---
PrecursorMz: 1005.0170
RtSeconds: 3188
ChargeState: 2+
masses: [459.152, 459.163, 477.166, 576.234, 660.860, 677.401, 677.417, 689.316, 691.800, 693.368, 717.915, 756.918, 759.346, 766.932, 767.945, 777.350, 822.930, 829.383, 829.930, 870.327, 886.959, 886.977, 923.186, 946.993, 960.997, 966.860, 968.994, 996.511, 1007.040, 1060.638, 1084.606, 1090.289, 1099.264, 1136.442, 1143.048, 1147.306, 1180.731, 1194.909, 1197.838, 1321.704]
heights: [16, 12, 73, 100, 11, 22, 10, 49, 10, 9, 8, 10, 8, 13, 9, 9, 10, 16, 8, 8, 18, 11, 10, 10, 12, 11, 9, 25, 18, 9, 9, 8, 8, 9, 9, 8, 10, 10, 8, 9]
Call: [Acetyl]-SMTDVLSAEDIKKAIGAFA, probable
Mods: acetylation on the N-terminus
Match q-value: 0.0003
Measured neutral mass: 2008.019 Da
Identified fragments: 576.23 b5 | 477.17 b4 | 689.32 b6 | 996.51 p-NH3²⁺ | 677.40 y7 | 886.96 b17²⁺ | 459.15 b4-H2O | 829.38 b8-H2O | 766.93 y15²⁺ | 660.86 y13²⁺ | 822.93 b15²⁺

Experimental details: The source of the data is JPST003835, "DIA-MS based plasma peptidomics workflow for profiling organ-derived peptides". The biological source of the sample is Mus musculus. The analysis was done without digesting the sample with a protease. The experiment used timsTOF HT as its mass spectrometer.